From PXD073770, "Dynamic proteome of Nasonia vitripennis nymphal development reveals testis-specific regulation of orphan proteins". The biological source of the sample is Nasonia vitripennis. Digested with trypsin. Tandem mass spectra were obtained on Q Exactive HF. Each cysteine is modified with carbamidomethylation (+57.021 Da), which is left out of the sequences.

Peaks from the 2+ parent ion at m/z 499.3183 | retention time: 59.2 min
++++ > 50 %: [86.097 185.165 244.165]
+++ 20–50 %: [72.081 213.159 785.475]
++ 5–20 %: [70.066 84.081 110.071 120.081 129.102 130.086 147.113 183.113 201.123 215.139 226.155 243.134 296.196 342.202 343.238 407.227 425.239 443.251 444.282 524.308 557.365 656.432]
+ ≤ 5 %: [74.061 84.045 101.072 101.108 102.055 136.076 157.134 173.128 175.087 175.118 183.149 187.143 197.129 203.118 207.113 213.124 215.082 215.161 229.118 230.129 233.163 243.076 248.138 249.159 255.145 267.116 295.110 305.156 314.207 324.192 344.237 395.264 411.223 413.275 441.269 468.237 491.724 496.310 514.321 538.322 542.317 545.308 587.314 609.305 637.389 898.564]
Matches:
1. VLEVLTVPK (confidence 99%)
Modifications: none | Molecular formula: C47H84N10O13 | Precursor mass error: +0.1 ppm | Bond coverage: 7 of 8 | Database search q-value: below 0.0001 | Protein: Protein CIP2A (A0A7M7GB22) | Residues: 412-420 | Precursor neutral mass: 996.622 Da
Labelled peaks: 147.113 (y1 +K), 244.165 (y2 +P), 444.282 (y4 +TV), 557.365 (y5 +L), 656.432 (y6 +V), 785.475 (y7 +E), 898.564 (y8 +L), 213.159 (b2 +VL), 342.202 (b3 +E), 441.269 (b4 +V), 129.102 (y1-H2O), 130.086 (y1-NH3), 226.155 (y2-H2O), 324.192 (b3-H2O), 637.389 (b6-H2O), 185.165 (a2), 314.207 (a3), 413.275 (a4), 173.128 (int. TV-CO), 183.113 (int. TV-H2O), 187.143 (int. LT-CO), 197.129 (int. VP), 201.123 (int. TV), 215.139 (int. LT), 229.118 (int. EV), 243.134 (int. LE), 443.251 (int. EVLT), 70.066 (immonium P), 72.081 (immonium V), 74.061 (immonium T), 84.045 (immonium E-H2O), 84.081 (immonium K-NH3), 86.097 (immonium L/I), 101.108 (immonium K), 102.055 (immonium E)